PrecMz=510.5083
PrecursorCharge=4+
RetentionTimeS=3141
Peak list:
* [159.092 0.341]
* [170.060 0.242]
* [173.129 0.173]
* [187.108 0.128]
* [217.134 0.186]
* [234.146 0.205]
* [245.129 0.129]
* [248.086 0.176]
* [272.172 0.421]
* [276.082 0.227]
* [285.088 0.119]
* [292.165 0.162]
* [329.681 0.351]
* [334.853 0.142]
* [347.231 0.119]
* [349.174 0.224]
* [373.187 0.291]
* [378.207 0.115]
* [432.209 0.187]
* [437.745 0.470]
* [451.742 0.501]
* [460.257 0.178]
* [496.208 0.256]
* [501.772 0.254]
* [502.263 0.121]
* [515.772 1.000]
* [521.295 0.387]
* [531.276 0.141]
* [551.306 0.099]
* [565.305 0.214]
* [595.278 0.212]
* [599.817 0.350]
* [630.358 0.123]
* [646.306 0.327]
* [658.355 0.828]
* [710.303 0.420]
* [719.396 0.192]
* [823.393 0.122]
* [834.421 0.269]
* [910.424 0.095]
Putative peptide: RLNHHPFQVSIDVM(+15.99)SDK
Est. probability: 0.99
Competing matches: none
Molecular formula: C88H139N27O27S
Calculated monoisotopic mass: 2038.0054 Da
Share of listed intensity explained: 63%
Precursor neutral mass: 2038.004 Da
Peak identities: y3 (349.17), y4 (496.21), y5 (595.28), y6 (710.30), y7 (823.39), y8 (910.42), b4 (521.30), b5 (658.36), b5^2+ (329.68), b6^2+ (378.21), b7^2+ (451.74), b8^2+ (515.77), b9^2+ (565.31), y4-CH4SO (432.21), y5-CH4SO (531.28), y6-CH4SO (646.31), b10-H2O^2+ (599.82), a5 (630.36), internal VS (187.11), internal PF-CO (217.13), internal PF (245.13), internal PFQ (373.19)

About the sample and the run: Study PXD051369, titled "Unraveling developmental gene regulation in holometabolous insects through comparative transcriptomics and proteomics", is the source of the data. Species of origin: Bombyx mori. Recorded for this sample: material: whole animal; time: pupa, day 3 post-pupation; stage: pupa. Proteolytic enzyme: trypsin. Acquisition details: instrument Orbitrap Exploris 480, fragmentation HCD.